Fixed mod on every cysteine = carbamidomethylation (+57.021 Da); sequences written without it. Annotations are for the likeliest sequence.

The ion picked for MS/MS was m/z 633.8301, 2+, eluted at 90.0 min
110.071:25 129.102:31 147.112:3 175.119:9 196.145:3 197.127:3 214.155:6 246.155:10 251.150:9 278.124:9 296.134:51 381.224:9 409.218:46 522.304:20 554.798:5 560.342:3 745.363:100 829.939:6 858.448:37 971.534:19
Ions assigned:
175.119	y1
246.155	y2
745.363	y7
858.448	y8
971.534	y9
554.798	y10++
296.134	b3
409.218	b4
522.304	b5
278.124	b3-H2O
381.224	a4
251.150	internal HL
110.071	immonium H
What it could be:
  ASHLLPMAAEAR (prob. 90%)
Theoretical neutral mass: 1265.6550 Da
Error: -7.4 ppm
Protein match: Nuclease SbcCD subunit C (sbcC, Q88LB1)
Position in protein: 222-233
Species: Pseudomonas putida
Measured neutral mass: 1265.646 Da
Residues whose order the peaks leave open: A1-S2, P6-E10

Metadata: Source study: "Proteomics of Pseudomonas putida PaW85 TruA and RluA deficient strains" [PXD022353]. Organism: Pseudomonas putida KT2440. Recorded for this sample: strain: PaW85 (KT2440 isogenic); material: whole cells; genotype: wild type; medium: M9 glucose + casamino acids; time: mid-log phase. Digestion of the proteins employed trypsin. MS used: LTQ Orbitrap XL.